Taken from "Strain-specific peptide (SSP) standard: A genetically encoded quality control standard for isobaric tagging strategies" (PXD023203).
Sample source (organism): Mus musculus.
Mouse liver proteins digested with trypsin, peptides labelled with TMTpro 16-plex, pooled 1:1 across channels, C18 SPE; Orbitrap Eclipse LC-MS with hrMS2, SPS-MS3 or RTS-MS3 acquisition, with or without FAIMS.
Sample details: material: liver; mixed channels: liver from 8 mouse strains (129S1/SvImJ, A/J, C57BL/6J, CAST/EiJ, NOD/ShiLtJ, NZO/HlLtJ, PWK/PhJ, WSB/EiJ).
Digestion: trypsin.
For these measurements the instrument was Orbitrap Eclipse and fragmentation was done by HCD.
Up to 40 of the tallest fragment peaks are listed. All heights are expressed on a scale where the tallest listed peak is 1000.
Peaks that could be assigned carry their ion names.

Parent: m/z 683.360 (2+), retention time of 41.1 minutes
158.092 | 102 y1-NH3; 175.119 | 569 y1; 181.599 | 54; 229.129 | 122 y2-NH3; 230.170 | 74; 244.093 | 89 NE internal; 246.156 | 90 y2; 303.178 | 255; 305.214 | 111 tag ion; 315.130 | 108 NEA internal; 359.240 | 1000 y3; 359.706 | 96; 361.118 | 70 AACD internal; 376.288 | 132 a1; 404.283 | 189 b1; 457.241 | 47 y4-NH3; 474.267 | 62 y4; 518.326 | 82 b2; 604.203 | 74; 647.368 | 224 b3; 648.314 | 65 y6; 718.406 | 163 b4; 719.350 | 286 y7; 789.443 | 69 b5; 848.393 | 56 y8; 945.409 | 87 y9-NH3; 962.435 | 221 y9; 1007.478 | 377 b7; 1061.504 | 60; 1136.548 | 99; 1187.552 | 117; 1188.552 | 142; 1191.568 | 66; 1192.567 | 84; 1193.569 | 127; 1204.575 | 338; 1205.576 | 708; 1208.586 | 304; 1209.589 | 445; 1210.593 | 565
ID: [TMTpro]-VNEAACDIAR [99%]
Elemental formula: C50[13C]7H97N15[15N]2O19S | Theoretical neutral mass: 1364.7043 Da | Matched intensity: 55% | Cleavages seen: 9 of 9